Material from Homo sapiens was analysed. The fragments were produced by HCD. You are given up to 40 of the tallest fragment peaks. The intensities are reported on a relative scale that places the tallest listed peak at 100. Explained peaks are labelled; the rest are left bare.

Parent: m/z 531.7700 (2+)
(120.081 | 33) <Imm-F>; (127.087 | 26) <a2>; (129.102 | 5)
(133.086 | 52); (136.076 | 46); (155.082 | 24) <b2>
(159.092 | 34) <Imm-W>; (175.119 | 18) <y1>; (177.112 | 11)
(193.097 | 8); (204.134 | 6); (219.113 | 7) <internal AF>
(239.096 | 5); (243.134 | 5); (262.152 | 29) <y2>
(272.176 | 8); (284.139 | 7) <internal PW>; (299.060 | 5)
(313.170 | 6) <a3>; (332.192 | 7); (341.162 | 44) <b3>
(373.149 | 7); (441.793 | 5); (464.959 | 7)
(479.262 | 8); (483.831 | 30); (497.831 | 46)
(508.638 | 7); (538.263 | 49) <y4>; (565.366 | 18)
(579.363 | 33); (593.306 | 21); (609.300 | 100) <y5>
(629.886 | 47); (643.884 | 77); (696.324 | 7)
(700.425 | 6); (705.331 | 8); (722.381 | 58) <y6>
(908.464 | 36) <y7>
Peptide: GPWLAFESR
Est. probability: 0.99
Close rivals: nothing close
PTMs: none; Molecular formula: C50H71N13O13; Error: -3.7 ppm; Matched intensity: 49%; Source protein: Beta-crystallin B3 (CRYBB3, P26998); Precursor neutral mass: 1061.525 Da